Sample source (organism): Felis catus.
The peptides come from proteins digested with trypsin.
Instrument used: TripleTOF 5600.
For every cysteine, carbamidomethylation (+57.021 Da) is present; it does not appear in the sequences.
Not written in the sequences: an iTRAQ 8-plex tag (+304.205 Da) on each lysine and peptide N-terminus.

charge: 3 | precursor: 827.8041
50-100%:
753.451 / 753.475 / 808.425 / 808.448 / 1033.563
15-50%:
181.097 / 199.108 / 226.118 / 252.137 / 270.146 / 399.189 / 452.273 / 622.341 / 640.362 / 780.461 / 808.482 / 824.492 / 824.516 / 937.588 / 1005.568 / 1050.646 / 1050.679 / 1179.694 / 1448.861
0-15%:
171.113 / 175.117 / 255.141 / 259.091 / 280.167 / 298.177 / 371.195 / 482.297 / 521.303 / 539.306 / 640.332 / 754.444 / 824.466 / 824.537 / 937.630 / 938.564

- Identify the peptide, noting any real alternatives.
  FSTPAPQPTAELLAPTVLAPR
Probability correct: 0.99

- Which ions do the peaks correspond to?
  171.113	internal TP-CO
175.117	y1
181.097	internal TP-H2O
199.108	internal TP
226.118	internal PQ
255.141	y2-NH3
270.146	internal TPA
298.177	internal PTV
452.273	b1
482.297	internal PTVLA
521.303	b2-H2O
539.306	b2
622.341	b3-H2O
640.362	b3
753.451	y7
808.448	b5
824.492	y8
937.588	y9
1005.568	a7
1033.563	b7
1050.679	y10
1179.694	y11
1448.861	y14